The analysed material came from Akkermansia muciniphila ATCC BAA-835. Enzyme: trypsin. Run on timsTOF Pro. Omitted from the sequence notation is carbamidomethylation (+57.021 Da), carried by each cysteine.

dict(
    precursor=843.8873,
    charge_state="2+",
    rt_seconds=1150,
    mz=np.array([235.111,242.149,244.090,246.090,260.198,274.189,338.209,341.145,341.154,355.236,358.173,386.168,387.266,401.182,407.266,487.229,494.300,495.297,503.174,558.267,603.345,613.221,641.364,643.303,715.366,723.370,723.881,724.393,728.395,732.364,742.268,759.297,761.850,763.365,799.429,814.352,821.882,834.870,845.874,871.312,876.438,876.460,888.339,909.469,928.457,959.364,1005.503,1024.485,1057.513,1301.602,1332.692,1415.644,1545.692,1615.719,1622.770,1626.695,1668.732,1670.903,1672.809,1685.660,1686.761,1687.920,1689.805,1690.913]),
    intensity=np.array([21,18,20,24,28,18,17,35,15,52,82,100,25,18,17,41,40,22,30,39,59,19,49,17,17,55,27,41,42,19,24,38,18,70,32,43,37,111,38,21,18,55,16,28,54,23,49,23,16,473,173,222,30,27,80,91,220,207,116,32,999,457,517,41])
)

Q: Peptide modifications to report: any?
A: Modified: yes (oxidation on M6).

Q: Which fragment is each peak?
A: 260.198 y2; 407.266 y3; 494.300 y4; 641.364 y5; 728.395 y6; 799.429 y7; 1057.513 y9; 1301.602 y11; 1415.644 y12; 1615.719 y14; 386.168 b4; 759.297 b7; 888.339 b8; 959.364 b9; 613.221 b6-NH3; 742.268 b7-NH3; 871.312 b8-NH3; 358.173 a4; 834.870 precursor-H2O²⁺; 1686.761 precursor; 341.145 int. ENP

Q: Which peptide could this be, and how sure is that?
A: AAENPM(ox)EEASFSFLK, probability 99%

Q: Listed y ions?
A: y2, y3, y4, y5, y6, y7, y9, y11, y12 and y14.

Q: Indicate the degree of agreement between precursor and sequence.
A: That is an error of -0.4 ppm, since the calculated m/z is 843.8876.

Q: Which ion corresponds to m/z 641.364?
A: Assignment for m/z 641.364: y5, i.e. the last 5 residues (FSFLK), charge 1+.